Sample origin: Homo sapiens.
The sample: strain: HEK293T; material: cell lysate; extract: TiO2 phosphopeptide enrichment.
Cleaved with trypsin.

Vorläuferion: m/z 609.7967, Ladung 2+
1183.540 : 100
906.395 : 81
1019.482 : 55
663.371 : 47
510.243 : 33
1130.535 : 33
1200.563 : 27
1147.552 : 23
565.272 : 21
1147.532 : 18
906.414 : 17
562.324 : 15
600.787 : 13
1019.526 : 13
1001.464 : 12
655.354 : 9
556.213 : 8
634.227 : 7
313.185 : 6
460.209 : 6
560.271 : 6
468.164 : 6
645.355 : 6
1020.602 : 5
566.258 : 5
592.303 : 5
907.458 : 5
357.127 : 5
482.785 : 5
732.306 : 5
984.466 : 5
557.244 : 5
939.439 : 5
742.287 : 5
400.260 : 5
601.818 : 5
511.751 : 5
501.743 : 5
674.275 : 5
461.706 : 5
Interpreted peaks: 313.185 = b(3)+; 510.243 = y(8)++; 556.213 = b(4)+; 562.324 = y(5)+; 565.272 = y(9)-H2O++; 600.787 = prec-H2O++; 645.355 = y(6)-H2O+; 663.371 = y(6)+; 906.395 = y(7)+; 1001.464 = y(8)-H2O+; 1019.482 = y(8)+; 1130.535 = y(9)-NH3+; 1147.532 = y(9)+
Peptide call: AQLY[Phospho]TTNTVK
Estimated confidence: almost certain
Alternative assignments: none close
Formula: C50H84N13O20P
Theoretical neutral mass: 1217.5693 Da
Error: +7.8 ppm
Share of listed intensity explained: 54%
Protein: RecQ-like DNA helicase BLM (BLM, P54132)
Residues: 196-205
Stretches of unproven order: T6-K10